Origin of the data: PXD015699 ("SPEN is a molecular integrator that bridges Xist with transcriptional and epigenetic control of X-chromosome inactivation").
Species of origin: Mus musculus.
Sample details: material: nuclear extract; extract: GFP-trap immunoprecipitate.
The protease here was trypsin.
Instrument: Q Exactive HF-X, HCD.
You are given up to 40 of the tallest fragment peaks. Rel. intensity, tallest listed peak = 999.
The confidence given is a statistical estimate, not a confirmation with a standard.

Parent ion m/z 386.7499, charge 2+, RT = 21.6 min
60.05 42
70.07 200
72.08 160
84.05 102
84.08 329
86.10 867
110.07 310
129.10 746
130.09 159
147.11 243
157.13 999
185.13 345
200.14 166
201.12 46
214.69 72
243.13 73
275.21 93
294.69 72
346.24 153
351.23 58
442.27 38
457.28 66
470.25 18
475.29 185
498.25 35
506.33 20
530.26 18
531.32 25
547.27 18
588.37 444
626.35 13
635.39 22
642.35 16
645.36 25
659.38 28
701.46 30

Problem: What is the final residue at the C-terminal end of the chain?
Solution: K (lysine).

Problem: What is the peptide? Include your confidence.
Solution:
* ALLEAKK: 99%

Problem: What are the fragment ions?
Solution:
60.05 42 ?
70.07 200 ?
72.08 160 ?
84.05 102 immonium E-H2O
84.08 329 immonium K-NH3
86.10 867 immonium L/I
110.07 310 ?
129.10 746 y1-H2O
130.09 159 y1-NH3
147.11 243 y1
157.13 999 a2
185.13 345 b2
200.14 166 internal AK
201.12 46 ?
214.69 72 ?
243.13 73 internal LE
275.21 93 y2
294.69 72 y5 2+
346.24 153 y3
351.23 58 y6 2+
442.27 38 internal LEAK
457.28 66 y4-H2O
470.25 18 ?
475.29 185 y4
498.25 35 ?
506.33 20 ?
530.26 18 ?
531.32 25 ?
547.27 18 ?
588.37 444 y5
626.35 13 ?
635.39 22 ?
642.35 16 ?
645.36 25 ?
659.38 28 ?
701.46 30 y6

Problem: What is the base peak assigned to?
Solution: m/z 157.13 is due to a2, that is, the first 2 residues (AL), charge 1+, minus CO.

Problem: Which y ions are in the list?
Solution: y1, y2, y3, y4, y5 and y6.